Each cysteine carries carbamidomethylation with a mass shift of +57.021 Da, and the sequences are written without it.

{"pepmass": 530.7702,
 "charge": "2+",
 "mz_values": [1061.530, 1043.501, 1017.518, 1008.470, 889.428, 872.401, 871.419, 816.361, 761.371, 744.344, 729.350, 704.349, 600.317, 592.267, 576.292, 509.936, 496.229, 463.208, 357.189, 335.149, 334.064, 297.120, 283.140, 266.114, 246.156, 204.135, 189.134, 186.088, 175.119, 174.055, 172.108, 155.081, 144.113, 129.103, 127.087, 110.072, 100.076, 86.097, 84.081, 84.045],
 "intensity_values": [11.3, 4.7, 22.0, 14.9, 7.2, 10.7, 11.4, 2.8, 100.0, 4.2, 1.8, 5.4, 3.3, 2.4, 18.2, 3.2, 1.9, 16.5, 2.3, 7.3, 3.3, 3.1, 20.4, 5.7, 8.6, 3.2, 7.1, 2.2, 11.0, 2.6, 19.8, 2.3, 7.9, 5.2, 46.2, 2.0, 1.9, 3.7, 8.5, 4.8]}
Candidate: K[Carbamyl]QGQLQCR [0.65]; else [Carbamyl]-KQGQLQCR [0.20]
Observed mass: 1059.526 Da
Peak assignments (best match):
y1 +R: 175.119
y2 +C: 335.149
y3 +Q: 463.208
y4 +L: 576.292
y5 +Q: 704.349
y6 +G: 761.371
y7 +Q: 889.428
b3 +K[Carbamyl]QG: 357.189
y6-NH3: 744.344
y7-NH3: 872.401
b2-NH3: 283.140
a1: 144.113
internal QG: 186.088
imm Q-NH3: 84.045
imm L/I: 86.097

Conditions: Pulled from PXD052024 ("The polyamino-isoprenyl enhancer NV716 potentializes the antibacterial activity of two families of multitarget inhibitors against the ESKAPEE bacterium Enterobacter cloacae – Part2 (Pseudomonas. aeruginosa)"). Biological source: Pseudomonas aeruginosa BWHPSA046. Lysate (1 mg/mL) incubated with CyC32yne 200 µM or DMSO overnight; click reaction with desthiobiotin-PEG3-azide; acetone precipitation; streptavidin enrichment; in-gel trypsin digestion; nanoLC-MS/MS on Q Exactive Plus (HCD). Conditions of this sample: strain: PAO1; material: total cell lysate; extract: streptavidin enrichment of desthiobiotin-clicked proteins. Peptides were produced with trypsin as the protease. Which instrument? Q Exactive Plus. Peaks come from MaxQuant's processed lists, in which most multiply charged fragments are given as 1+.